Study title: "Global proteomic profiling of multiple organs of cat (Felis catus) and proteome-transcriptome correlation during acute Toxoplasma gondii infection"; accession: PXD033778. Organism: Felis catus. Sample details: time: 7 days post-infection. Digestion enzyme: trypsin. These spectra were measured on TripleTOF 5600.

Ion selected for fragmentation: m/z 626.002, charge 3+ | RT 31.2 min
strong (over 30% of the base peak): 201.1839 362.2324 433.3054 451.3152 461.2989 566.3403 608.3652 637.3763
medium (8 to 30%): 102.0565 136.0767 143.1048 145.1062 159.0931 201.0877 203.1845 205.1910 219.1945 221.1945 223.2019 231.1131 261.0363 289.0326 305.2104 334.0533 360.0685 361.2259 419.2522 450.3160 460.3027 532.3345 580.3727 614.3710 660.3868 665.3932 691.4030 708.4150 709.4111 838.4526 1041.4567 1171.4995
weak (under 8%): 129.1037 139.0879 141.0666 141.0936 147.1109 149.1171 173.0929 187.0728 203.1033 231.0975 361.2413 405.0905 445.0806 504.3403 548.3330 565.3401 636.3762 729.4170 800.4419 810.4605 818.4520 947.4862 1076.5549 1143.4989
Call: [iTRAQ8plex]-NLQSAEEWYK[iTRAQ8plex] 0.99
Chemical formula: C71[13C]14H130N20[15N]2O25 | Cleavages seen: 8 of 9 | Order not shown by the fragments: S4-A5
Assignments: y1 (451.32), y2 (614.37), b1 (419.25), b2 (532.33), b3 (660.39), b5 (818.45), b6 (947.49), b7 (1076.55), y1-18 (433.31), b4-18 (729.42), b5-18 (800.44), a2 (504.34), imm(Y) (136.08), imm(W) (159.09), intact tag (305.21)